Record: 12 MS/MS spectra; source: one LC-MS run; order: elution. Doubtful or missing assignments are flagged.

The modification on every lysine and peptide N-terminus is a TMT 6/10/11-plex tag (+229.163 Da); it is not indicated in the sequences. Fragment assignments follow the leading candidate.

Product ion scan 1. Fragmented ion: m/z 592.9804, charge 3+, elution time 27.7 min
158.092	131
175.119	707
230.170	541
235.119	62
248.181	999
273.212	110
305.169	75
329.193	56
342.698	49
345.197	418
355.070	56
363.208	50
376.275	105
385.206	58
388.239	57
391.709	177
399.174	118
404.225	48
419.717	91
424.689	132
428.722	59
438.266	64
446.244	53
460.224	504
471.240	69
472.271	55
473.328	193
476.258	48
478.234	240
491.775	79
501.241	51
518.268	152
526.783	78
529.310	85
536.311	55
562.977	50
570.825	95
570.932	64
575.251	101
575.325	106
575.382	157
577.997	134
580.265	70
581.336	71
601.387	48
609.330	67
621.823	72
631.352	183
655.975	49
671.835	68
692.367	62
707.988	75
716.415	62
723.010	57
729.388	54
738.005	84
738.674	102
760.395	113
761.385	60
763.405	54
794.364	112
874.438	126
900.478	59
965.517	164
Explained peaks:
376.275	y_1
473.328	y_2
601.387	y_3
716.415	y_4
472.271	b_3
609.330	b_4
305.169	b_4++
692.367	b_5-CH4SO
763.405	b_6-CH4SO
580.265	b_9-NH3++
581.336	a_4
230.170	intact tag
Potential peptides:
#1 NAGHM[Oxidation]APHDQPK, 60%

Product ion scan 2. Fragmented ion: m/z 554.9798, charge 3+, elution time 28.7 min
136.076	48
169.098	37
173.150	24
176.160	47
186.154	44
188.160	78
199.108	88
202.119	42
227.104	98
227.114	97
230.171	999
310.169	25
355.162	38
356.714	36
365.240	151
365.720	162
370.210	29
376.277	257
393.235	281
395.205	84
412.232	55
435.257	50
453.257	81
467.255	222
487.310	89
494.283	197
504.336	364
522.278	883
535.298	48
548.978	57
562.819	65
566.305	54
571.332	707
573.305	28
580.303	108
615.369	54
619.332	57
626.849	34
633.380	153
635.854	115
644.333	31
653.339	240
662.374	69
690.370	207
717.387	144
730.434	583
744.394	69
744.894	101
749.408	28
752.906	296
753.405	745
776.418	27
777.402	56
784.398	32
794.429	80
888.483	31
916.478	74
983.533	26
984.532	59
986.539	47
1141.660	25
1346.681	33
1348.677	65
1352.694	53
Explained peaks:
376.277	y_1
504.336	y_2
633.380	y_3
730.434	y_4
365.720	y_4++
1141.660	y_8
571.332	y_8++
635.854	y_9++
393.235	b_1
522.278	b_2
619.332	b_3
690.370	b_4
777.402	b_5
467.255	b_6++
580.303	b_8++
644.333	b_9++
487.310	y_2-NH3
615.369	y_3-H2O
356.714	y_4-H2O++
435.257	y_5-NH3++
562.819	y_8-NH3++
626.849	y_9-H2O++
916.478	b_6-NH3
365.240	a_1
494.283	a_2
662.374	a_4
749.408	a_5
548.978	precursor-H2O+++
169.098	internal PA
199.108	internal EP-CO
227.104	internal EP
355.162	internal PEQ
412.232	internal PASR
136.076	immonium Y
230.171	intact tag
Potential peptides:
#1 YEPASRPEQK, 99%

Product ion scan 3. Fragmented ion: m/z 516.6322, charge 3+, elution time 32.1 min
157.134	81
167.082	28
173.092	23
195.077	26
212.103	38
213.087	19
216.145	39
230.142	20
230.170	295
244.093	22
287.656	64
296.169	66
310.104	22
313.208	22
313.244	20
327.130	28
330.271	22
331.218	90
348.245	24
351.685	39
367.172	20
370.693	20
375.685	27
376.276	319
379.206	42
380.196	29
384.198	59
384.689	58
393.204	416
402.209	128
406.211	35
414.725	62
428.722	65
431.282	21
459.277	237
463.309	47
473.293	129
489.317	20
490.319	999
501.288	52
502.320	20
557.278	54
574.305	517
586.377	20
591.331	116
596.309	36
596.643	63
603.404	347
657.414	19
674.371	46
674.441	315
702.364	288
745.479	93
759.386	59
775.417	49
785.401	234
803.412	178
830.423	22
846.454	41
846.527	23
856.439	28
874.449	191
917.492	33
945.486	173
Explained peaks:
376.276	y_1
490.319	y_2
603.404	y_3
674.441	y_4
745.479	y_5
846.527	y_6
331.218	b_1
459.277	b_2
574.305	b_3
702.364	b_4
803.412	b_5
874.449	b_6
945.486	b_7
473.293	y_2-NH3
586.377	y_3-NH3
657.414	y_4-NH3
557.278	b_3-NH3
785.401	b_5-H2O
856.439	b_6-H2O
431.282	a_2
674.371	a_4
775.417	a_5
846.454	a_6
917.492	a_7
173.092	internal TA
244.093	internal QD
230.170	intact tag
Potential peptides:
#1 TQDQTAAINK, 99%

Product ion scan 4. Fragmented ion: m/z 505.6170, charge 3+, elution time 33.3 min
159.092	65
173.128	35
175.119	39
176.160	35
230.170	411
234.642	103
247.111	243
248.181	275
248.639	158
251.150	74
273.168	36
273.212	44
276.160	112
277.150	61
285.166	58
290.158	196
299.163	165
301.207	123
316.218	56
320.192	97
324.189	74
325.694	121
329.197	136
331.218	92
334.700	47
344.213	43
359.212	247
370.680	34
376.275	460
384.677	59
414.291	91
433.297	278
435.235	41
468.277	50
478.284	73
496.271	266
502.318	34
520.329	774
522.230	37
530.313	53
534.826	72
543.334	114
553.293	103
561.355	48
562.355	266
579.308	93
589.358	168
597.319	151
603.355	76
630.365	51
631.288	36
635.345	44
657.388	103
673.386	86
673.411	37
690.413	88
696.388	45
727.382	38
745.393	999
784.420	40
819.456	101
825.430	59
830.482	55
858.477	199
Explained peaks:
376.275	y_1
562.355	y_2
690.413	y_3
819.456	y_4
359.212	b_1
496.271	b_2
248.639	b_2++
597.319	b_3
299.163	b_3++
696.388	b_4
825.430	b_5
273.168	y_2-NH3++
673.386	y_3-NH3
579.308	b_3-H2O
290.158	b_3-H2O++
331.218	a_1
468.277	a_2
159.092	immonium W
230.170	intact tag
Potential peptides:
#1 EHTVEQWK, 99%
Likely interfering peptide: ALESDLHSGK/3 at m/z 505.62, with b_2 414.291, y_2 433.297, y_3 520.329, b_3 543.334, b_4 630.365, y_4 657.388, b_5 745.393, b_6 858.477

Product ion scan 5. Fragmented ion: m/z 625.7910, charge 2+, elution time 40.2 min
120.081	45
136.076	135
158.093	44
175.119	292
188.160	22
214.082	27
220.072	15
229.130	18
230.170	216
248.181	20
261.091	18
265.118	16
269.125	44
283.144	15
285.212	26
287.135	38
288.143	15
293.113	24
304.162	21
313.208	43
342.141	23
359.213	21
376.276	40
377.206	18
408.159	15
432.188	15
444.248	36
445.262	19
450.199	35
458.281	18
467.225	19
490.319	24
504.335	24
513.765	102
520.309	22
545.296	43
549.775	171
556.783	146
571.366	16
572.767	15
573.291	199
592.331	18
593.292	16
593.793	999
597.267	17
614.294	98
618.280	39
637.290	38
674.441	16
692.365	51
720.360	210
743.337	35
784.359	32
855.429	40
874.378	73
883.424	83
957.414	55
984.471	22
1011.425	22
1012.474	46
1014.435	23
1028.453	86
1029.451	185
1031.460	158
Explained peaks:
175.119	y_1
304.162	y_2
467.225	y_3
614.294	y_4
743.337	y_5
874.378	y_6
377.206	b_1
637.290	b_3
784.359	b_4
158.093	y_1-NH3
287.135	y_2-NH3
450.199	y_3-NH3
597.267	y_4-NH3
444.248	b_2-CH4SO
573.291	b_3-CH4SO
720.360	b_4-CH4SO
883.424	b_5-CH4SO
593.793	precursor-CH4SO++
408.159	internal MEF
120.081	immonium F
136.076	immonium Y
230.170	intact tag
Potential peptides:
#1 M[Oxidation]MEFYER, 99%

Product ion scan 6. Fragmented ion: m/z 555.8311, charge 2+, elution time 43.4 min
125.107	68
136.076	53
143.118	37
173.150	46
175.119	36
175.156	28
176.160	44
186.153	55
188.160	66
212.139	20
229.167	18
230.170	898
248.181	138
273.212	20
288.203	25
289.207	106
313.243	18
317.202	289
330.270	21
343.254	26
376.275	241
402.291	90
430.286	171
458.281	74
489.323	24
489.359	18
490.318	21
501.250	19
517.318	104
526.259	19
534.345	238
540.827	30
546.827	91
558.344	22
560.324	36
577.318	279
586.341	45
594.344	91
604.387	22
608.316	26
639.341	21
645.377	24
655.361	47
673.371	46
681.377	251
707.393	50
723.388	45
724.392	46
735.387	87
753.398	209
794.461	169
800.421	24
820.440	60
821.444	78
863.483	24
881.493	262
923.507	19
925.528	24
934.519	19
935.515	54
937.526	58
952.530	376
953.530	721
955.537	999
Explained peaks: none made
Potential peptides: unassigned

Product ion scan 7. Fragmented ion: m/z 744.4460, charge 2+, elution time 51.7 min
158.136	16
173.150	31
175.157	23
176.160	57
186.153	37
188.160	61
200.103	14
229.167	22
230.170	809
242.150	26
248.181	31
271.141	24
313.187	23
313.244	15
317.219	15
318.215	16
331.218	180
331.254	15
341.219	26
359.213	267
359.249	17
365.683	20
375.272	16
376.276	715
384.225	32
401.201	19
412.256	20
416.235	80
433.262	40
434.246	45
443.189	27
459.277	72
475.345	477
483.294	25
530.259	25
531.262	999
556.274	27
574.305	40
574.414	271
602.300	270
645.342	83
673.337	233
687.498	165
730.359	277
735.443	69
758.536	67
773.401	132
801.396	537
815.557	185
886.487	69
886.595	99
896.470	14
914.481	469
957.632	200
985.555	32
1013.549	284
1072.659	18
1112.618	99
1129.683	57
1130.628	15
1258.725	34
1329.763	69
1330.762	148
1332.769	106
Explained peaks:
376.276	y_1
475.345	y_2
574.414	y_3
687.498	y_4
758.536	y_5
815.557	y_6
886.595	y_7
957.632	y_8
1072.659	y_9
1129.683	y_10
359.213	b_1
416.235	b_2
531.262	b_3
602.300	b_4
673.337	b_5
730.359	b_6
801.396	b_7
914.481	b_8
1013.549	b_9
1112.618	b_10
359.249	y_1-NH3
896.470	b_8-H2O
331.218	a_1
574.305	a_4
645.342	a_5
773.401	a_7
886.487	a_8
985.555	a_9
735.443	precursor-H2O++
200.103	internal AAG
242.150	internal GAL
271.141	internal AAGA
313.187	internal AGAL
341.219	internal GALV
230.170	intact tag
Potential peptides:
#1 EGDAAGALVVK, 99%

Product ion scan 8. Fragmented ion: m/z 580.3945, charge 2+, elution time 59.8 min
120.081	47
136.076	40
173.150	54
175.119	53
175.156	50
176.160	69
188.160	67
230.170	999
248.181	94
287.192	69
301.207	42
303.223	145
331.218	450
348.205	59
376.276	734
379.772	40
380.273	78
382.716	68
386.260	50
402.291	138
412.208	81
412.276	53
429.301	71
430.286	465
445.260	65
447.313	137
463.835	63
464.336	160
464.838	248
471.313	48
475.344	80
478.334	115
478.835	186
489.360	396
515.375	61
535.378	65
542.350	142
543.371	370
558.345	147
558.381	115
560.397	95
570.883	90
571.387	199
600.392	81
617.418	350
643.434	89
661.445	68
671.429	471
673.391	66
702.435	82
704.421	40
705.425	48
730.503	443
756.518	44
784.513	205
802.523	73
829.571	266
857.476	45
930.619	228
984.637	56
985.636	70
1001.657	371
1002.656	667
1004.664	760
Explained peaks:
376.276	y_1
489.360	y_2
560.397	y_3
730.503	y_5
829.571	y_6
331.218	b_1
430.286	b_2
600.392	b_4
671.429	b_5
784.513	b_6
543.371	y_3-NH3
412.276	b_2-H2O
303.223	a_1
402.291	a_2
643.434	a_5
756.518	a_6
571.387	precursor-H2O++
230.170	intact tag
Potential peptides:
#1 TVGLALK, 25%
#2 TVLGALK, 15%
The order of two neighbouring residues is in doubt.

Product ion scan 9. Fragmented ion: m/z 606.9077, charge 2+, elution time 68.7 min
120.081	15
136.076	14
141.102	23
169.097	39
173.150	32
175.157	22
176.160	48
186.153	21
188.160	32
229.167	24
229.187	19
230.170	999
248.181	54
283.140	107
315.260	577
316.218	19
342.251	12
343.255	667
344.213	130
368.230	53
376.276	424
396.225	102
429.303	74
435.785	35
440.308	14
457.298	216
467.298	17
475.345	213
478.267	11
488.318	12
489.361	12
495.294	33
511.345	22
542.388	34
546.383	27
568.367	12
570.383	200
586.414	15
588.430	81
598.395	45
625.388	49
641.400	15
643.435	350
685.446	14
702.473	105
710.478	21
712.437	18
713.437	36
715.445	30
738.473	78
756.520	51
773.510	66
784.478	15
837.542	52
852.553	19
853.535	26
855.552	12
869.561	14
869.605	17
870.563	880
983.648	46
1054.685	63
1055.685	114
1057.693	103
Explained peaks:
376.276	y_1
475.345	y_2
588.430	y_3
702.473	y_4
773.510	y_5
870.563	y_6
435.785	y_6++
343.255	b_1
440.308	b_2
511.345	b_3
625.388	b_4
738.473	b_5
837.542	b_6
685.446	y_4-NH3
853.535	y_6-NH3
315.260	a_1
710.478	a_5
598.395	precursor-NH3++
141.102	internal PA-CO
169.097	internal PA
283.140	internal PAN
396.225	internal PANL
495.294	internal PANLV
230.170	intact tag
Potential peptides:
#1 IPANLVK, 85%

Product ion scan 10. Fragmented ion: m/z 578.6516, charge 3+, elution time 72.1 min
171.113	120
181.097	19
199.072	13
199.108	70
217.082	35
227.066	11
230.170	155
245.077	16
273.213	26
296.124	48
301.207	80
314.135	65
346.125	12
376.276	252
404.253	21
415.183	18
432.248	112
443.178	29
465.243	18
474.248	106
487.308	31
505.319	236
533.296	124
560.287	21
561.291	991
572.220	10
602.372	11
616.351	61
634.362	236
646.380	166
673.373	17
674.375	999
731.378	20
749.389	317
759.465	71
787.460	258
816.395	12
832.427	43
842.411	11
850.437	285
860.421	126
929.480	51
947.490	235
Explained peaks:
376.276	y_1
505.319	y_2
634.362	y_3
749.389	y_4
850.437	y_5
947.490	y_6
474.248	y_6++
301.207	b_1
432.248	b_2
561.291	b_3
674.375	b_4
787.460	b_5
487.308	y_2-H2O
616.351	y_3-H2O
731.378	y_4-H2O
832.427	y_5-H2O
929.480	y_6-H2O
465.243	y_6-H2O++
273.213	a_1
404.253	a_2
533.296	a_3
646.380	a_4
759.465	a_5
171.113	internal PT-CO
181.097	internal PT-H2O
199.072	internal TD-H2O
199.108	internal PT
217.082	internal TD
227.066	internal DE-H2O
245.077	internal DE
296.124	internal PTD-H2O
314.135	internal PTD
346.125	internal TDE
443.178	internal PTDE
572.220	internal PTDEE
230.170	intact tag
Potential peptides:
#1 AMELIPTDEEK, 99%

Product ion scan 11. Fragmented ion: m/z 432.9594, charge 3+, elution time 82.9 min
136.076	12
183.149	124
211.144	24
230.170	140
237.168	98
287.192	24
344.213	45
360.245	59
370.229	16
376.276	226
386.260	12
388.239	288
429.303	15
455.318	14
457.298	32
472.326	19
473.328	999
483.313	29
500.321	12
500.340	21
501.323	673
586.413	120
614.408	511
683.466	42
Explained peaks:
376.276	y_1
473.328	y_2
237.168	y_2++
586.413	y_3
683.466	y_4
455.318	y_6++
287.192	b_1
388.239	b_2
501.323	b_3
614.408	b_4
370.229	b_2-H2O
483.313	b_3-H2O
360.245	a_2
183.149	internal IP-CO
211.144	internal IP
230.170	intact tag
Potential peptides:
#1 GTIIPLPK, 99%

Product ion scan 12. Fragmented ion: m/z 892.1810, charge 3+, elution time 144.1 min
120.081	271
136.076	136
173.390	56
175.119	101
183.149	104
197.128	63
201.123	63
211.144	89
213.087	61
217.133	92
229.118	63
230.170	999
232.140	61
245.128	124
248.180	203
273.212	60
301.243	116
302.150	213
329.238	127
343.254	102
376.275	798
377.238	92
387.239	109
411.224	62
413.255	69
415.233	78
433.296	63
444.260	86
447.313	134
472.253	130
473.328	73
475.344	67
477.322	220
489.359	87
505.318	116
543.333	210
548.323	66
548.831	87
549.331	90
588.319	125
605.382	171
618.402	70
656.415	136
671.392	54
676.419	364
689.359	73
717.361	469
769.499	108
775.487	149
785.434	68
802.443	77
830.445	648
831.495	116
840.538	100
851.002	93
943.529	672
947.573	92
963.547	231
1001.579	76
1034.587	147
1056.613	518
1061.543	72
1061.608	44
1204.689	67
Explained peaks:
376.275	y_1
477.322	y_2
605.382	y_3
676.419	y_4
775.487	y_5
963.547	y_7
1034.587	y_8
1204.689	y_10
588.319	b_4
717.361	b_5
830.445	b_6
943.529	b_7
1056.613	b_8
273.212	a_1
183.149	internal IP-CO
211.144	internal IP
217.133	internal PF-CO
245.128	internal PF
302.150	internal PFG
415.233	internal IPFG
472.253	internal PFGIG
120.081	immonium F
230.170	intact tag
Potential peptides:
#1 ASAEEIIIPFGIGIAGMVAQTK, 99%

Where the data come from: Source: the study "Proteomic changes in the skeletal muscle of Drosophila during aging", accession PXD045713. Sample: Drosophila melanogaster. Recorded for this sample: run type: fraction series; strain: w1118; material: thorax (skeletal muscle), male; mixed conditions: age 1 week and 8 weeks; fraction: 11. Digestion protease: trypsin. Instrument: Orbitrap Fusion; fragmentation: HCD.